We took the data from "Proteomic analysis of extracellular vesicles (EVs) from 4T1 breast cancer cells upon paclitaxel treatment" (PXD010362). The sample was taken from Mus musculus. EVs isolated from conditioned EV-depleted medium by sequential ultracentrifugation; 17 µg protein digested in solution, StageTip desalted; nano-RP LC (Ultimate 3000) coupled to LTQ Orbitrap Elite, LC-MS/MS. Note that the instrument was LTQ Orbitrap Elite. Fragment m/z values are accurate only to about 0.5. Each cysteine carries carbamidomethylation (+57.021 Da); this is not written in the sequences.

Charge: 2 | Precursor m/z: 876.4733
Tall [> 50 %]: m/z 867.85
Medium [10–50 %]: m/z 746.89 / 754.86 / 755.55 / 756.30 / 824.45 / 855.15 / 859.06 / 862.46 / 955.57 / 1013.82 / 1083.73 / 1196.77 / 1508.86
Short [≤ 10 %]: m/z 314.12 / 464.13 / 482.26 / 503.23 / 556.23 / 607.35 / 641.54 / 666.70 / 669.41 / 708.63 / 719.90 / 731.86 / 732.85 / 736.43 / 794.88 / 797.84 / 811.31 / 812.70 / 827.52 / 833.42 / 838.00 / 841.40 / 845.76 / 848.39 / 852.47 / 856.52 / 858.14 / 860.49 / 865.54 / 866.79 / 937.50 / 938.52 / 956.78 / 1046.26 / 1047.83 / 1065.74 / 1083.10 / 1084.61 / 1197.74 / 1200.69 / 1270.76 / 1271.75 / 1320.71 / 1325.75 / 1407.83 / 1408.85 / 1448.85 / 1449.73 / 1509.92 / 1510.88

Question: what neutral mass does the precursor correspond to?
The expression (m/z − 1.00728) × 2 evaluates to 1750.932 Da.

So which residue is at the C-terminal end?
Lysine (K).

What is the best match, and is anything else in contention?
LEALELKECLAHTPK
Assignment confidence: 0.99

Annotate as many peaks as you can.
b(3)+ = 314.12, y(4)+ = 482.26, a(6)+ = 641.54, b(6)+ = 669.41, y(13)++ = 755.55, parent-H2O++ = 867.85, y(8)-H2O+ = 937.50, y(8)+ = 955.57, y(9)-H2O+ = 1065.74, y(9)+ = 1083.73, y(9)+ isotope = 1084.61, y(10)+ = 1196.77, y(10)+ isotope = 1197.74, b(11)+ = 1270.76, y(11)+ = 1325.75, b(12)+ = 1407.83, b(13)+ = 1508.86, y(13)+ = 1509.92, y(13)+ isotope = 1510.88

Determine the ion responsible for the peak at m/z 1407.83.
The signal at m/z 1407.83 corresponds to b(12)+, namely the first 12 residues (LEALELKECLAH), charge 1+.

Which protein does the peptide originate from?
Glutathione S-transferase omega-1 (Gsto1, O09131), residues 183 to 197.